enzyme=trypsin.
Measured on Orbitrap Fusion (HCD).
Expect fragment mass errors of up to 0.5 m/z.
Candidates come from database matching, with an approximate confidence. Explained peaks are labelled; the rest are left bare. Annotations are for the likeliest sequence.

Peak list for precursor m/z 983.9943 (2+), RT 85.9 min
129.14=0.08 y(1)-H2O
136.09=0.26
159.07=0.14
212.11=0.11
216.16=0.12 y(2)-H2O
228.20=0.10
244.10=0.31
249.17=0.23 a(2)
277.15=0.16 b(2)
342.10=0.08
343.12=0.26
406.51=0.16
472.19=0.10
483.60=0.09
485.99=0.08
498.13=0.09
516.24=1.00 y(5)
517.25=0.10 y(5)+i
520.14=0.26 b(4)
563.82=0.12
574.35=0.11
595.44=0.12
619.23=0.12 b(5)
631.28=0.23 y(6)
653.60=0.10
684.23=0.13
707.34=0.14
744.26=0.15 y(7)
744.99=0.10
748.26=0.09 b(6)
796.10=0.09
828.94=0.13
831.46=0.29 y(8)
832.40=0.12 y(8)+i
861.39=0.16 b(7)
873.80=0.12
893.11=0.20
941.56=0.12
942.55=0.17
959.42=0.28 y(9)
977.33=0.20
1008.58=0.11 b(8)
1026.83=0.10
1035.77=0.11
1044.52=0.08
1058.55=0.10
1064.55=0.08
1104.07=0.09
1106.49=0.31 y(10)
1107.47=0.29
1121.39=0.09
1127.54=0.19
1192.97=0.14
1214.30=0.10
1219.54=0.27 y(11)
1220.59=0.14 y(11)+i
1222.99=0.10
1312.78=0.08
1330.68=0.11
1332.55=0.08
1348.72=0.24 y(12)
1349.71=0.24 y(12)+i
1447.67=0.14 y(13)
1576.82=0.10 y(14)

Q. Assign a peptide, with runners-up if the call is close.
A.
  YLNEVELFQSIDPNASK | 0.99

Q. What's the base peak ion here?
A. m/z 516.24 represents y(5), namely the last 5 residues (PNASK), charge 1+.

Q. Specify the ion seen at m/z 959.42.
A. The ion y(9) accounts for m/z 959.42: the last 9 residues (QSIDPNASK), charge 1+.

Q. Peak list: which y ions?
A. y5, y6, y7, y8, y9, y10, y11, y12, y13 and y14.